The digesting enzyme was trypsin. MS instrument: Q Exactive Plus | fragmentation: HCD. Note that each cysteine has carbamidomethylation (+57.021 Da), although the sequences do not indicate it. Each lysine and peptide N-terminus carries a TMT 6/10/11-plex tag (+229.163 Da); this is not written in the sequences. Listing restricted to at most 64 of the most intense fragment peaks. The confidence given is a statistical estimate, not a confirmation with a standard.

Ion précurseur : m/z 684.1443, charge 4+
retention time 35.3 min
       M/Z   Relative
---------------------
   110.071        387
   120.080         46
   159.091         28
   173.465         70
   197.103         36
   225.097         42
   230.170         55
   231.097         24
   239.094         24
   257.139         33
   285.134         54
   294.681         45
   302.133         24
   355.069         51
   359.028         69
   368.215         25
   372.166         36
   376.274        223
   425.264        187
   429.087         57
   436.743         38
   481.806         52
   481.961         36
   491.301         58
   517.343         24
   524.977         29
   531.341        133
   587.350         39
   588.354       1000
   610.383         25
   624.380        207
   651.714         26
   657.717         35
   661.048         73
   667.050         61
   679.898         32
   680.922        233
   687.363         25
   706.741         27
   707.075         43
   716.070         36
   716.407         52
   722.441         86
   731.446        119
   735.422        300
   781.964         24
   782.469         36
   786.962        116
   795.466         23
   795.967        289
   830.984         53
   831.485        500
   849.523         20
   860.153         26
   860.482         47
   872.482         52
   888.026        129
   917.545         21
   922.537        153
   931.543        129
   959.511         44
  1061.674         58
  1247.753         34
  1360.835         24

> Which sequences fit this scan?
#1 KFDIVWITEALSHFPDK (confidence 99%)

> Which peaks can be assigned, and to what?
376.274: y_1
491.301: y_2
588.354: y_3
294.681: y_3^2
735.422: y_4
368.215: y_4^2
872.482: y_5
436.743: y_5^2
959.511: y_6
687.363: y_10^2
849.523: b_3
425.264: b_3^2
481.806: b_4^2
1061.674: b_5
531.341: b_5^2
1247.753: b_6
624.380: b_6^2
1360.835: b_7
680.922: b_7^2
731.446: b_8^2
795.967: b_9^2
831.485: b_10^2
888.026: b_11^2
931.543: b_12^2
667.050: b_13^3
716.070: b_14^3
722.441: b_8-H2O^2
786.962: b_9-H2O^2
922.537: b_12-H2O^2
197.103: int(SH-CO)
225.097: int(SH)
231.097: int(TE)
257.139: int(HF-CO)
285.134: int(HF)
302.133: int(TEA)
372.166: int(SHF)
110.071: immonium H
120.080: immonium F
159.091: immonium W
230.170: tag ion
716.407: b_14^3 13C

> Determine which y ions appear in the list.
y1, y2, y3, y4, y5, y6 and y10.

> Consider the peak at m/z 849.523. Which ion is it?
At m/z 849.523 the ion is b_3, which denotes the first 3 residues (KFD), charge 1+.

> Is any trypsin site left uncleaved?
Number missed: 1, directly after K1.

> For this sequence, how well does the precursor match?
Calculation gives m/z 684.1450, hence an error of -1.1 ppm.